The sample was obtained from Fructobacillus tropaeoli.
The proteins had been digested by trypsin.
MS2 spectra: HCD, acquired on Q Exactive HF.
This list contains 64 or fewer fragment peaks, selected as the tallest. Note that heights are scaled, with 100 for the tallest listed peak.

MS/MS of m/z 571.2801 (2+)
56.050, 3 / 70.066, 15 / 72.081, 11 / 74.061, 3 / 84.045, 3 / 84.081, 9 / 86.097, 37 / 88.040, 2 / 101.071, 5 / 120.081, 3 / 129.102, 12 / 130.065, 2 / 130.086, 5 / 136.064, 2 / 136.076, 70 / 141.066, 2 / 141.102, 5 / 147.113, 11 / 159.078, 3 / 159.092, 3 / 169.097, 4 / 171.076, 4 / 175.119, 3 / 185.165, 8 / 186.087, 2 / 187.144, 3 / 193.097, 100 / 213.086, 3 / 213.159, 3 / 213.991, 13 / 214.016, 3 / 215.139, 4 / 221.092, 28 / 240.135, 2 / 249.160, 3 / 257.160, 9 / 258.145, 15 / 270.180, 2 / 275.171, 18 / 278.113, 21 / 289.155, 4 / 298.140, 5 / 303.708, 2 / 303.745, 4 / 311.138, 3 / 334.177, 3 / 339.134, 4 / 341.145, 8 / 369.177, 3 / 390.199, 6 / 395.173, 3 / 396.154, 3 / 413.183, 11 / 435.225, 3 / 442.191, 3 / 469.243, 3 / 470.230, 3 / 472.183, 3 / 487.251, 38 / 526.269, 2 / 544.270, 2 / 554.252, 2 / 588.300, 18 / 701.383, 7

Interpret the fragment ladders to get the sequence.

Precursor at m/z 571.2801 and 2+, hence neutral mass 1140.546 Da.

From a start of water plus a proton (19.018), the y ions read from the C-terminal end:
y1 147.113: +128.095 = K
y2 275.171: +128.058 = Q
y3 390.199: +115.028 = D
y4 487.251: +97.052 = P
y5 588.300: +101.049 = T
y6 701.383: +113.083 = L/I
What remains between the final y ion and the whole peptide (MH+)? 440.17 = a gap that this step does not resolve

b ions, from the N-terminus, starting at a proton (1.007):
b2 221.092: +220.085 = possibly G + Y
b3 278.113: +57.021 = G

b 278.113 plus y 701.383 differs from the neutral mass plus two protons by 163.06 = Y

These steps get as far as <gap 220.085>GYLTPDQK, leaving the gaps open. Each L may be isoleucine.

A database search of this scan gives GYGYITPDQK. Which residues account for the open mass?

220.085: GY, 220.085 by calculation
Its calculated mass is 1140.545 Da, and the precursor gives 1140.546.

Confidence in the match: almost certain, 99%
Fragment annotation:
- a2, 193.097
- Imm-Y, 136.076
- y4, 487.251
- Imm-L/I, 86.097
- b2, 221.092
- b3, 278.113
- y2, 275.171
- y5, 588.300
- y2-17, 258.145
- Imm-P, 70.066
- y1-18, 129.102
- y1, 147.113
- Imm-K-17, 84.081
- y2-18, 257.160
- internal PDQ, 341.145
- y6, 701.383
- y3, 390.199
- y1-17, 130.086
- Imm-Q, 101.071
- internal IT, 215.139
- Imm-Q-17, 84.045
- internal GYIT, 435.225
- internal IT-28, 187.144
- Imm-T, 74.061
- internal TPDQ, 442.191
- internal PD, 213.086
- internal GYI, 334.177
- y4-18, 469.243
- Imm-D, 88.040